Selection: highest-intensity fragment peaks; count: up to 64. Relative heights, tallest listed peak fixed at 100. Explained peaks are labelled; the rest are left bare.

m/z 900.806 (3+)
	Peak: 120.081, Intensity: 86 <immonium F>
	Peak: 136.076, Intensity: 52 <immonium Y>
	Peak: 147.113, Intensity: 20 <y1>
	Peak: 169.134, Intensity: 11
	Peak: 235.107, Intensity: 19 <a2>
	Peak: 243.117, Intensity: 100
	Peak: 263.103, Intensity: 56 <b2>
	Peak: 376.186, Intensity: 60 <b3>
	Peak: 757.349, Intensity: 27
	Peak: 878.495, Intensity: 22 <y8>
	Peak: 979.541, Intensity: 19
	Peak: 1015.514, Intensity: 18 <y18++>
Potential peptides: {"FDLVPVPPNLYGDFFTGDAYVILK": 0.90}
Formula: C132H190N26O35
Theoretical neutral mass: 2699.3887 Da
Intensity explained: 68%
Cleavages seen: 5 of 23
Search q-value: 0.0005
Neutral mass: 2699.396 Da
Stretches of unproven order: F1-D2, V4-V6, P7-T16, G17-L23

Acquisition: The biological source of the sample is Equus caballus. Cleaved with trypsin. The instrument used was Q Exactive.